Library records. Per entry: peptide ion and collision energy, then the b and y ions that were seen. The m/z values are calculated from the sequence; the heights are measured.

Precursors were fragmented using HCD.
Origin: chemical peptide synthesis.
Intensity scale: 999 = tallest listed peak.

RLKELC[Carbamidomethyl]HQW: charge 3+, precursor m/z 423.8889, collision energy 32
[
mz 205.097 abund 250 y1+
mz 264.169 abund 200 b4++
mz 270.192 abund 270 b2+
mz 320.711 abund 70 b5++
mz 333.156 abund 40 y2+
mz 398.287 abund 320 b3+
mz 400.726 abund 10 b6++
mz 469.255 abund 999 b7++
mz 527.330 abund 230 b4+
mz 533.285 abund 270 b8++
mz 630.245 abund 90 y4+
mz 640.414 abund 60 b5+
mz 743.329 abund 30 y5+
mz 800.445 abund 70 b6+
mz 937.504 abund 60 b7+
]

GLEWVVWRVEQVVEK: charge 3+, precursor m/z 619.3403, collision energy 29
[
mz 147.113 abund 170 y1+
mz 171.113 abund 430 b2+
mz 276.155 abund 170 y2+
mz 300.155 abund 160 b3+
mz 375.224 abund 120 y3+
mz 474.292 abund 30 y4+
mz 486.235 abund 70 b4+
mz 493.785 abund 130 y8++
mz 585.303 abund 80 b5+
mz 586.825 abund 440 y9++
mz 602.351 abund 30 y5+
mz 636.359 abund 829 y10++
mz 684.372 abund 30 b6+
mz 685.893 abund 779 y11++
mz 731.393 abund 30 y6+
mz 778.933 abund 999 y12++
mz 830.462 abund 50 y7+
mz 843.454 abund 879 y13++
mz 1125.620 abund 30 b9+
]

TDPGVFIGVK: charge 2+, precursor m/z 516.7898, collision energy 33
[
mz 147.113 abund 60 y1+
mz 217.082 abund 160 b2+
mz 246.181 abund 10 y2+
mz 303.203 abund 60 y3+
mz 408.753 abund 999 y8++
mz 416.287 abund 50 y4+
mz 563.355 abund 90 y5+
mz 662.424 abund 50 y6+
mz 719.445 abund 180 y7+
mz 816.498 abund 190 y8+
]

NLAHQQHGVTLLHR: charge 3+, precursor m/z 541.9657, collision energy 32
[
mz 175.119 abund 290 y1+
mz 228.134 abund 380 b2+
mz 299.171 abund 120 b3+
mz 312.178 abund 120 y2+
mz 320.200 abund 30 y5++
mz 398.245 abund 30 y7++
mz 415.207 abund 90 b7++
mz 425.262 abund 160 y3+
mz 436.230 abund 70 b4+
mz 443.718 abund 380 b8++
mz 466.775 abund 130 y8++
mz 493.252 abund 110 b9++
mz 538.346 abund 160 y4+
mz 543.776 abund 40 b10++
mz 564.289 abund 50 b5+
mz 594.833 abund 150 y10++
mz 600.318 abund 50 b11++
mz 639.394 abund 639 y5+
mz 663.363 abund 729 y11++
mz 692.347 abund 110 b6+
mz 698.881 abund 999 y12++
mz 738.462 abund 160 y6+
mz 755.423 abund 60 y13++
mz 795.484 abund 490 y7+
mz 886.428 abund 30 b8+
mz 932.542 abund 130 y8+
mz 1060.601 abund 110 y9+
mz 1188.660 abund 60 y10+
]

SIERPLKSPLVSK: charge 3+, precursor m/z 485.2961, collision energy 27
[
mz 147.113 abund 60 y1+
mz 201.123 abund 120 b2+
mz 234.145 abund 80 y2+
mz 272.179 abund 120 y5++
mz 292.164 abund 10 b5++
mz 315.695 abund 80 y6++
mz 333.213 abund 40 y3+
mz 379.742 abund 20 y7++
mz 412.753 abund 20 b7++
mz 446.297 abund 30 y4+
mz 456.269 abund 220 b8++
mz 486.267 abund 40 b4+
mz 543.350 abund 210 y5+
mz 561.338 abund 20 b10++
mz 562.861 abund 90 y10++
mz 610.872 abund 40 b11++
mz 627.382 abund 999 y11++
mz 630.382 abund 190 y6+
mz 654.388 abund 40 b12++
mz 683.924 abund 70 y12++
mz 696.404 abund 90 b6+
mz 758.477 abund 30 y7+
mz 824.499 abund 120 b7+
mz 911.531 abund 30 b8+
]

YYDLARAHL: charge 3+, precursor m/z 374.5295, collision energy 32
[
mz 132.102 abund 999 y1+
mz 269.161 abund 230 y2+
mz 340.714 abund 260 y6++
mz 398.227 abund 300 y7++
mz 479.759 abund 290 y8++
mz 496.299 abund 270 y4+
mz 567.336 abund 929 y5+
mz 680.420 abund 639 y6+
mz 795.447 abund 879 y7+
]

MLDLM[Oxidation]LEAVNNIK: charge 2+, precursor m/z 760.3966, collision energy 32
[
mz 147.113 abund 120 y1+
mz 245.132 abund 310 b2+
mz 260.197 abund 80 y2+
mz 360.159 abund 999 b3+
mz 374.240 abund 130 y3+
mz 473.243 abund 110 b4+
mz 488.283 abund 400 y4+
mz 524.279 abund 50 y9++
mz 580.821 abund 30 y10++
mz 587.351 abund 240 y5+
mz 620.278 abund 130 b5+
mz 658.388 abund 490 y6+
mz 733.362 abund 40 b6+
mz 787.431 abund 589 y7+
mz 862.405 abund 20 b7+
mz 900.515 abund 689 y8+
mz 933.442 abund 20 b8+
mz 1032.510 abund 20 b9+
mz 1047.550 abund 320 y9+
mz 1160.634 abund 110 y10+
mz 1275.661 abund 200 y11+
mz 1388.745 abund 20 y12+
]

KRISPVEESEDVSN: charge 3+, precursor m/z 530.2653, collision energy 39
[
mz 133.061 abund 999 y1+
mz 220.093 abund 380 y2+
mz 285.203 abund 40 b2+
mz 291.690 abund 40 b5++
mz 341.224 abund 40 b6++
mz 405.745 abund 80 b7++
mz 470.267 abund 110 b8++
mz 485.319 abund 90 b4+
mz 513.783 abund 110 b9++
mz 578.304 abund 140 b10++
mz 582.372 abund 20 b5+
mz 635.817 abund 240 b11++
mz 681.441 abund 190 b6+
mz 685.352 abund 50 b12++
mz 810.483 abund 220 b7+
mz 939.526 abund 120 b8+
mz 1026.558 abund 40 b9+
mz 1155.600 abund 20 b10+
mz 1270.627 abund 120 b11+
]